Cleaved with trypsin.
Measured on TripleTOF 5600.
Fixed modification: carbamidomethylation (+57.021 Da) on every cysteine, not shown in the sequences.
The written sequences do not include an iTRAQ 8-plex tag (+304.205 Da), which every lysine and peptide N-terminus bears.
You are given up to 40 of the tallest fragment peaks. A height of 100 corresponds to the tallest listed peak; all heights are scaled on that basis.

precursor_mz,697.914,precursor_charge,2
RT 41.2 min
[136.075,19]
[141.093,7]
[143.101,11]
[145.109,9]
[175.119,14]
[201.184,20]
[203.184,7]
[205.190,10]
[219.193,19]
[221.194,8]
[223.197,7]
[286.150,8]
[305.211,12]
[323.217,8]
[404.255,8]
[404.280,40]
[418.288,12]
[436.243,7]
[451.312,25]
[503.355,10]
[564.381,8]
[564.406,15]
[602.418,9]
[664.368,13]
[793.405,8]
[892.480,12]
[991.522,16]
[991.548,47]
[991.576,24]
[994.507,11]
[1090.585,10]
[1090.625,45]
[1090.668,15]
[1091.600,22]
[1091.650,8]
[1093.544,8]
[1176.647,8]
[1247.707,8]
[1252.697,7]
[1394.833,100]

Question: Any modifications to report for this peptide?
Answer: None.

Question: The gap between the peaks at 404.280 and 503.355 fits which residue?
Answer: A residue mass of 99.068, that of valine (V), matches the observed gap of 99.075.

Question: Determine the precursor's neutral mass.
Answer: 1393.813 Da, which is the difference m/z − 1.00728 multiplied by 2.

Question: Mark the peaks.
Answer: 175.12 y1, 664.37 y5, 793.41 y6, 892.48 y7, 991.55 y8, 404.28 b1, 503.36 b2, 602.42 b3, 286.15 y2-NH3, 305.21 cleaved tag

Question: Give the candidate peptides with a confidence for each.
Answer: VVVETLFQR, very strong

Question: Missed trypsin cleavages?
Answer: Missed sites: 0.

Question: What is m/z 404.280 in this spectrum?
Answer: At m/z 404.280: b1, corresponding to the first residue (V), charge 1+.

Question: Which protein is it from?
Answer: Nuclear pore complex protein (NUP107, A0ABI7WW22), residues 251 to 259.